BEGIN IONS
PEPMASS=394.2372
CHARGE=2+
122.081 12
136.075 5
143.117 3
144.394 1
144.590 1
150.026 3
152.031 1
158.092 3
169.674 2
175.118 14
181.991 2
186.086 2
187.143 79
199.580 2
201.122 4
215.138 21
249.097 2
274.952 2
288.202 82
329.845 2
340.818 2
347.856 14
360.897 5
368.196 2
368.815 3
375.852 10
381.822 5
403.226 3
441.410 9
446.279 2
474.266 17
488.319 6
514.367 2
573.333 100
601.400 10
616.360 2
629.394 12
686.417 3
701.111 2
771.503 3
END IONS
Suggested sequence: TLVADLR
ID confidence: 0.50
Alternative assignments: TLVADIR (confidence 0.50)
Neutral mass: 786.460 Da
Explained peaks for the first candidate: y1-NH3 = 158.092, y1 = 175.118, a2 = 187.143, b2 = 215.138, y2 = 288.202, y3 = 403.226, y4 = 474.266, y5 = 573.333, y6 = 686.417

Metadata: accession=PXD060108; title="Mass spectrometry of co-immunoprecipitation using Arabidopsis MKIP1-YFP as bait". The sample originates from Arabidopsis thaliana. Experimental condition: strain: Col-0; extract: anti-YFP co-immunoprecipitate. Digestion protease: trypsin. Tandem mass spectra were obtained on Q Exactive. These are deconvoluted peaks, so an ion of higher charge, the precursor included, can appear at its 1+ m/z.